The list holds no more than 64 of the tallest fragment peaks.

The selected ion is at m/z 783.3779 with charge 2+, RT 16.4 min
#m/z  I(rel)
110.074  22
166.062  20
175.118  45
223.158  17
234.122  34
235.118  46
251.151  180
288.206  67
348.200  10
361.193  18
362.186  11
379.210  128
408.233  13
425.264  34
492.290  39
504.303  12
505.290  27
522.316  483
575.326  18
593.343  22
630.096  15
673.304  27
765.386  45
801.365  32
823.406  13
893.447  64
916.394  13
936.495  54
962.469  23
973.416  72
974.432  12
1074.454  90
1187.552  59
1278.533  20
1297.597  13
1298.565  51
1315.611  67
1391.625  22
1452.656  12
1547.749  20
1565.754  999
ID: LHQITGDQC(+47.98)PHLR (prob. 90%)
Modified residues: trioxidation on C9; Molecular formula: C64H104N22O22S; Calculated monoisotopic mass: 1564.7416 Da; Precursor error: -0.2 ppm; Share of listed intensity explained: 94%; Bonds covered: 12 of 12; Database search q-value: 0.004; Precursor neutral mass: 1564.741 Da; Order not fixed by the main ion series: none
Explained peaks: precursor (1565.754), y_4 (522.316), b_2 (251.151), b_3 (379.210), y_9 (1074.454), y_8 (973.416), y_2 (288.206), y_11 (1315.611), b_8 (893.447), y_10 (1187.552), y_11-NH3 (1298.565), int(PH) (235.118), b_7 (765.386), y_1 (175.118), b_4 (492.290), y_3 (425.264), y_6 (801.365), y_4-NH3 (505.290), y_5 (673.304), b_12 (1391.625), b_5 (593.343), imm(H) (110.074), b_11 (1278.533), b_3-H2O (361.193), b_5-H2O (575.326), a_2 (223.158), y_11-H2O (1297.597), y_3-NH3 (408.233), y_7 (916.394), y_12 (1452.656), y_4-H2O (504.303), b_3-NH3 (362.186), int(PHL) (348.200)

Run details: Experimental condition: organism: Hordeum vulgare; strain: Golden Promise; material: embryo; extract: phosphopeptide enrichment (HAMMOC, titania). Proteins were proteolysed with trypsin. The instrument used was TripleTOF 5600.